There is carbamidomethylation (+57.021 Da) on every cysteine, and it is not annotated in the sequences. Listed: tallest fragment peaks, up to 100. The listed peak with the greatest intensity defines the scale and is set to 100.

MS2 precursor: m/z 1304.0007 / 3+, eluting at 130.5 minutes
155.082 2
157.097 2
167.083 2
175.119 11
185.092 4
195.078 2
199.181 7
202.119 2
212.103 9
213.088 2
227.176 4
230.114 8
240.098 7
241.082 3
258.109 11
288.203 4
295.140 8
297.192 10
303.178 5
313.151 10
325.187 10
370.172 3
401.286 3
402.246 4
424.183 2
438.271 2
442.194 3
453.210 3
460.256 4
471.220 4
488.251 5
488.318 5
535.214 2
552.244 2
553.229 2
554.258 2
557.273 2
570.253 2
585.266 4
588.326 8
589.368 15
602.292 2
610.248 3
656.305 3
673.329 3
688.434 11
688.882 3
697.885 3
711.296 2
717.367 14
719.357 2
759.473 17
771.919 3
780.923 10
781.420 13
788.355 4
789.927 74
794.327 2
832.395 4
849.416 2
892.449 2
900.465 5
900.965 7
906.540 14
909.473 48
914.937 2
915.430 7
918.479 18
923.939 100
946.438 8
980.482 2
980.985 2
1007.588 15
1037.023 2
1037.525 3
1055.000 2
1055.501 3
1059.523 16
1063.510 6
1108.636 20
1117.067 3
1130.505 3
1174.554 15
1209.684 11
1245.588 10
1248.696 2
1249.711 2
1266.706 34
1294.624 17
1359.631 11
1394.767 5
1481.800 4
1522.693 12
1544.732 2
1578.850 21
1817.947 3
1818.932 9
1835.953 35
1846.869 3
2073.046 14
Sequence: [Carbamyl]-QGSQELPREKYLTWASRQEPSQGTTTFAVTSILR via the M+1 peak
Probability: 0.70
Close rivals: [Carbamyl]-QGSQELPREKYLTWASRQ[Deamidated]EPSQGTTTFAVTSILR (0.10)
Protein: Immunoglobulin heavy constant alpha 1 (IGHA1, P01876); Residues: 266-299; Organism: Homo sapiens
Interpreted peaks (top candidate):
m/z 789.927: y15^2
m/z 909.473: y17-18^2
m/z 1835.953: y17
m/z 1266.706: y12
m/z 1578.850: y15
m/z 1108.636: y10
m/z 918.479: y17^2
m/z 759.473: y7
m/z 589.368: y5
m/z 1007.588: y9
m/z 906.540: y8
m/z 781.420: y15-17^2
m/z 258.109: internal QE
m/z 688.434: y6
m/z 1209.684: y11
m/z 175.119: y1
m/z 313.151: internal PSQ
m/z 780.923: y15-18^2
m/z 1818.932: y17-17
m/z 295.140: internal PSQ-18
m/z 230.114: internal QE-28
m/z 199.181: internal IL-28
m/z 240.098: internal QE-18
m/z 488.318: y4
m/z 1394.767: y13
m/z 288.203: y2
m/z 1481.800: y14
m/z 227.176: internal IL
m/z 471.220: internal PSQGT
m/z 185.092: internal PS
m/z 370.172: internal PSQG
m/z 1817.947: y17-18
m/z 697.885: y13^2
m/z 1037.525: b17^2
m/z 688.882: y13-18^2
m/z 442.194: internal QEPS
m/z 401.286: y3
m/z 157.097: internal PS-28
m/z 167.083: internal PS-18
m/z 1248.696: y12-18

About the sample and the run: The sample comes from Homo sapiens. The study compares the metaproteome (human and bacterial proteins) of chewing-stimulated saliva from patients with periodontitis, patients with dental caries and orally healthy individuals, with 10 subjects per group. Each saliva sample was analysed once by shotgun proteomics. Recorded for this sample: material: stimulated saliva; extract: LysC and trypsin digest; method: nano-LC C18 reversed phase, Q Exactive HF, top12 DDA HCD. The spectra were recorded with HCD fragmentation.